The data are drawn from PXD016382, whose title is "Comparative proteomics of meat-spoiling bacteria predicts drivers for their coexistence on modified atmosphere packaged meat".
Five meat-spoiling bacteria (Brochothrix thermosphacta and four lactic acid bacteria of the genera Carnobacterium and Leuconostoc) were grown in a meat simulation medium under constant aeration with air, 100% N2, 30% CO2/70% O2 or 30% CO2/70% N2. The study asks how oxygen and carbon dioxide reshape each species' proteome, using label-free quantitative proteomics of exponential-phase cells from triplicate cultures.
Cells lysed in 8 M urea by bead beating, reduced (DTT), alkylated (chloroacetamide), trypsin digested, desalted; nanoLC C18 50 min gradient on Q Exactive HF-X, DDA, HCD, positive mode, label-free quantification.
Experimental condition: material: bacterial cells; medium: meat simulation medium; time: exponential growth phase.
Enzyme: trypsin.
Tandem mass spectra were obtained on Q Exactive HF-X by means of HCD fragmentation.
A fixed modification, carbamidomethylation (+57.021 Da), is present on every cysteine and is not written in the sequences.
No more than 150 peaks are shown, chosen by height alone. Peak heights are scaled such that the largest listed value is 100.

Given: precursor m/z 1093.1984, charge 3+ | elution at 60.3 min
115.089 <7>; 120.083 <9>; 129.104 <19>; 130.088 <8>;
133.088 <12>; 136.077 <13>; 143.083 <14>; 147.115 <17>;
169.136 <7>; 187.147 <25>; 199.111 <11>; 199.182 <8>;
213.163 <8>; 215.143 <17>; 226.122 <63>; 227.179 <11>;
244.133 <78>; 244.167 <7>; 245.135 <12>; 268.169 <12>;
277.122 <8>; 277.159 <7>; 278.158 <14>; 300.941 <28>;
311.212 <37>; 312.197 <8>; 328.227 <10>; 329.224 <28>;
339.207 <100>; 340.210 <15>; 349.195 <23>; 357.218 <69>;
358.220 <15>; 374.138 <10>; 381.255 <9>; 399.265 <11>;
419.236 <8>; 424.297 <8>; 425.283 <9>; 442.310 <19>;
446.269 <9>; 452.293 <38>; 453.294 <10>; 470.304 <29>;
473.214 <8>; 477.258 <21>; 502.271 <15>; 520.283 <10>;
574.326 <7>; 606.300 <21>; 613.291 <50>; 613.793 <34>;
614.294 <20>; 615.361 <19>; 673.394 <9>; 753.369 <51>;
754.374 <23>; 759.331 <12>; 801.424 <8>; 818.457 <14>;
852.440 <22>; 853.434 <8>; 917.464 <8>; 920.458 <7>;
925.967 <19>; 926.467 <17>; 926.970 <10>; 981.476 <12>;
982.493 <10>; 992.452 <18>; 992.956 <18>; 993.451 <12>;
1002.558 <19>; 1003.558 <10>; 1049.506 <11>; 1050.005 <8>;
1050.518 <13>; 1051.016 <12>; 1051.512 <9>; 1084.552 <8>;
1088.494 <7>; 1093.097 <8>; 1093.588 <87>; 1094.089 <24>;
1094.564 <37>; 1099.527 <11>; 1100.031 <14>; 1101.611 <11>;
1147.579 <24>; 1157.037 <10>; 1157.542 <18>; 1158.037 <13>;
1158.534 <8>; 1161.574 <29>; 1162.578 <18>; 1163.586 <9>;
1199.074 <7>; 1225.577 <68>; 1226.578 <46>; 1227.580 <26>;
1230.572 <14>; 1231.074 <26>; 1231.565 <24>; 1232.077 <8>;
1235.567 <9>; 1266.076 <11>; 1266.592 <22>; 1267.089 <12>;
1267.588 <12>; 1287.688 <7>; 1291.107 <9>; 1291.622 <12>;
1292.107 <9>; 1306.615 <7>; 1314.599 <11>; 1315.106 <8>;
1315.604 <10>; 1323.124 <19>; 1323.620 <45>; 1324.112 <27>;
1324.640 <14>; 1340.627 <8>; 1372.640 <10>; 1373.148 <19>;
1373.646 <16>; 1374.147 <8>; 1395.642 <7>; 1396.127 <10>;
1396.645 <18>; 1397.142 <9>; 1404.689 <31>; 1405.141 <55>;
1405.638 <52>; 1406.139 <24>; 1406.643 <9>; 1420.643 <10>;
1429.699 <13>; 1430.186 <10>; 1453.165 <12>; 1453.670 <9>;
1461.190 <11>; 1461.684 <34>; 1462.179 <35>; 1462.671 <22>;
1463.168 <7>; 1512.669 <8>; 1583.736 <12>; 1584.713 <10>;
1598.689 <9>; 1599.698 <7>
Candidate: AATILYNAFDTIKEQSGNDPM[Oxidation]EVFEQAMK - firm
Precursor mass error: +12.7 ppm
Taxon: Carnobacterium maltaromaticum
Precursor neutral mass: 3276.573 Da
Residues whose order the peaks leave open: N7-A8, T11-I12, K13-Q15, S16-D19, P20-M21
Explained peaks: 339.207 b4-H2O, 244.133 b3, 357.218 b4, 1225.577 y10, 226.122 b3-H2O, 753.369 y6, 613.291 y10(2+), 1226.578 y10+i, 1323.620 y23(2+)+i, 452.293 b5-H2O, 1462.179 y25(2+)+2i, 613.793 y10(2+)+i, 1461.684 y25(2+)+i, 1161.574 y10-CH4SO, 470.304 b5, 329.224 a4, 1324.112 y23(2+)+2i, 1227.580 y10+2i, 1231.074 y21(2+)+i, 187.147 int. TI-CO, 1231.565 y21(2+)+2i, 754.374 y6+i, 349.195 y3, 852.440 y7, 1462.671 y25(2+)+3i, 606.300 y5, 477.258 y4, 614.294 y10(2+)+2i, 129.104 y1-H2O, 442.310 a5, 1323.124 y23(2+), 615.361 b6-H2O, 992.452 y17(2+), 1162.578 y10-CH4SO+i, 1157.542 y20(2+)+i, 992.956 y17(2+)+i, 215.143 int. TI, 147.115 y1, 340.210 b4-H2O+i, 358.220 b4+i, 1100.031 y19(2+)+i, 1230.572 y21(2+), 143.083 b2, 278.158 y2, 818.457 b8, 1158.037 y20(2+)+2i, 136.077 imm. Y, 981.476 y8, 993.451 y17(2+)+2i, 245.135 b3+i, 227.179 int. IL, 1461.190 y25(2+), 1099.527 y19(2+), 1314.599 y23-NH3(2+), 399.265 int. ATIL, 328.227 int. TIL, 374.138 int. SGND, 453.294 b5-H2O+i, 1157.037 y20(2+), 1315.604 y23-NH3(2+)+2i, 1598.689 y14, 1291.107 y23-CH4SO(2+), 120.083 imm. F, 1163.586 y10-CH4SO+2i, 473.214 int. PM[Oxidation]EV, 1315.106 y23-NH3(2+)+i, 130.088 y1-NH3, 1158.534 y20(2+)+3i, 801.424 b8-NH3, 277.122 int. FE, 1232.077 y21(2+)+3i, 199.182 int. IL-CO, 1599.698 y14+i, 1395.642 y24-H2O(2+), 277.159 int. LY, 115.089 a2